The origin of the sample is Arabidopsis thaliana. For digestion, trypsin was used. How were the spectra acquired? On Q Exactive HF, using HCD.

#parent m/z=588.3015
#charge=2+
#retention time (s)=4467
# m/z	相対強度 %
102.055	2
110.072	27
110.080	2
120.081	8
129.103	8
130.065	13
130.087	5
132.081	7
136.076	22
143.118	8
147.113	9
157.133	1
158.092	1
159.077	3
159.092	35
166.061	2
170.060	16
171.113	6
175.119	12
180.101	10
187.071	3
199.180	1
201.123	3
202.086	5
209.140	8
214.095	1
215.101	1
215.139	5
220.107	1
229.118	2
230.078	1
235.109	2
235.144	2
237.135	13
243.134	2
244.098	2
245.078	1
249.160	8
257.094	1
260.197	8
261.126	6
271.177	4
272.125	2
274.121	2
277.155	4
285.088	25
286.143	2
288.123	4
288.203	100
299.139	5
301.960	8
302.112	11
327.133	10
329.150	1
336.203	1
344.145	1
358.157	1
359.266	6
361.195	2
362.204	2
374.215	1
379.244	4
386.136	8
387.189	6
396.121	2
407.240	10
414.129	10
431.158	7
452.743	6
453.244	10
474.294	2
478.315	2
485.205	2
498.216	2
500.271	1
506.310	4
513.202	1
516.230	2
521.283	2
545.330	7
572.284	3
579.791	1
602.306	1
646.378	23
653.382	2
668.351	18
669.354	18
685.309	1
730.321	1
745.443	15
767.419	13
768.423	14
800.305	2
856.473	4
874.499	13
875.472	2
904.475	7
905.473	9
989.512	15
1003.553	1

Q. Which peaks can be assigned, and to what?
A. y1 +K (147.113), y2 +L (260.197), y3 +V (359.266), y4 +D (474.294), y5 +A (545.330), y6 +T (646.378), y7 +V (745.443), y8 +E (874.499), y9 +D (989.512), b2 +WD (302.112), b3 +E (431.158), y1-H2O (129.103), y1-NH3 (130.087), y8-H2O (856.473), a2 (274.121), p-NH3++ (579.791), int(DEV) (344.145), int(VTAD) (387.189), immonium E (102.055), immonium W (159.092)

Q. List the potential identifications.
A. WDEVTADVLK (confidence 0.99)

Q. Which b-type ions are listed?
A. b2 and b3.

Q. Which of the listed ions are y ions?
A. y1, y2, y3, y4, y5, y6, y7, y8 and y9.

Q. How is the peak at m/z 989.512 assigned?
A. For m/z 989.512, the assignment is y9: the last 9 residues (DEVTADVLK), charge 1+.

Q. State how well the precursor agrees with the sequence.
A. A theoretical m/z of 588.3008 puts the error at +1.2 ppm.